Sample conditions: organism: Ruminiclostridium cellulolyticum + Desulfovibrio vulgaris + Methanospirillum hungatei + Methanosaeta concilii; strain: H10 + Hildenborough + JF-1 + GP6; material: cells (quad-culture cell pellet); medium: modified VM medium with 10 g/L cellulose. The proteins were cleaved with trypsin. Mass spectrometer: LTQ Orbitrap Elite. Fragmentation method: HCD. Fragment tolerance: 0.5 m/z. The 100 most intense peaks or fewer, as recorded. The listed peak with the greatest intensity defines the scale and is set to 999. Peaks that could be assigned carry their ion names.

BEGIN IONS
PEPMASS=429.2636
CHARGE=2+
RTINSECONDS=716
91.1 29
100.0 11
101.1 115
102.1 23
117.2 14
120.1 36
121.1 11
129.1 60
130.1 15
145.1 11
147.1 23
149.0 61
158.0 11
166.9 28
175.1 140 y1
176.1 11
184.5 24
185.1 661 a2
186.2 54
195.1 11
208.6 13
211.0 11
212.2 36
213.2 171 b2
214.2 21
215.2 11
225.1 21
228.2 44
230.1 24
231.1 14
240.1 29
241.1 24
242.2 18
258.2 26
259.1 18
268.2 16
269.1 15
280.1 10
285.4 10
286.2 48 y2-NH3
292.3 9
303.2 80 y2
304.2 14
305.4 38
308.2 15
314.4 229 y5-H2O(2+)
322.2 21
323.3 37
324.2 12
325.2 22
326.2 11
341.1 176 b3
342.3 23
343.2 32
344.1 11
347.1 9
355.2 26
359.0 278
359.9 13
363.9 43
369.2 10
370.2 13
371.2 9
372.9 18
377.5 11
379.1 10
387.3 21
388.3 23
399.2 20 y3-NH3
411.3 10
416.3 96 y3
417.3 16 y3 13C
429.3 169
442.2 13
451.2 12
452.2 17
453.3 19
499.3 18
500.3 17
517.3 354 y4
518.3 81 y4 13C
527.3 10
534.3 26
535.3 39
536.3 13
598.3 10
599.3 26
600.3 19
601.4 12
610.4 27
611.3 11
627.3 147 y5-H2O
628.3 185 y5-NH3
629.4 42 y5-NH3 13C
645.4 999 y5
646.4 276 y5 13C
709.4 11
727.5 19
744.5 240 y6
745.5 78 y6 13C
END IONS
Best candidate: IVQTLQR
Estimated probability: 0.99
Mods: none
Molecular formula: C37H68N12O11
Calculated monoisotopic mass: 856.5131 Da
Precursor error: -0.5 ppm
From protein: Threonine--tRNA ligase (thrS, B8I1C9)
Protein positions: 273-279
Precursor neutral mass: 856.513 Da
Order not fixed by the main ion series: none